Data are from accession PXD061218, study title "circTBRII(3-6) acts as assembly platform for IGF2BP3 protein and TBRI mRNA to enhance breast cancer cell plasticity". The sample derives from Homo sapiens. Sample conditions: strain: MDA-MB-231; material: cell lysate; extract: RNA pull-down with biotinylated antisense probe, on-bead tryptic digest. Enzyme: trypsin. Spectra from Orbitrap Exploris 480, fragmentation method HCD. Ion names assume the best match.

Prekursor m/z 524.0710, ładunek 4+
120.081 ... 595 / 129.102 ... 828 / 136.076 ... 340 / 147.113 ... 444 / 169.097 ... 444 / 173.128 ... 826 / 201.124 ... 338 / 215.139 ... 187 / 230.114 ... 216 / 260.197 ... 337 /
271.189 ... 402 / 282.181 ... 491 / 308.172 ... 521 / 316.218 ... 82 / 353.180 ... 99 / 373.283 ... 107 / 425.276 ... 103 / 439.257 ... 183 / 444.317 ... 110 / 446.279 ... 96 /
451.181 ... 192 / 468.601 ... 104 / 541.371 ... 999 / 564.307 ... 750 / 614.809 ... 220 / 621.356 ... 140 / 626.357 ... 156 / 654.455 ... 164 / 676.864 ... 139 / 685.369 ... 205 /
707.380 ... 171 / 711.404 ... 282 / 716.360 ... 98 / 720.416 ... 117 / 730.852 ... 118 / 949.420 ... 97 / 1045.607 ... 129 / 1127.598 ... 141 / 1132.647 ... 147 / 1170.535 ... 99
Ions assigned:
mz,ion
129.10,y1-H2O
147.11,y1
260.20,y2
271.19,y5^2
282.18,int. IPA
308.17,b3
353.18,int. PPSA
373.28,y3
444.32,y4
541.37,y5
654.46,y6
711.40,b14-H2O^2
720.42,b14^2
Top candidate: VAHPIRPKPPSATSIPAILK, probability 90%
Modifications: none; Chemical formula: C97H165N27O24; Monoisotopic mass: 2092.2521 Da; Precursor mass error: +1.3 ppm; Cleavages seen: 7 of 19; Protein match: Pre-mRNA-processing factor 19 (PRPF19, Q9UMS4); Protein positions: 57-76; Order taken from the database: V1-H3, P4-S14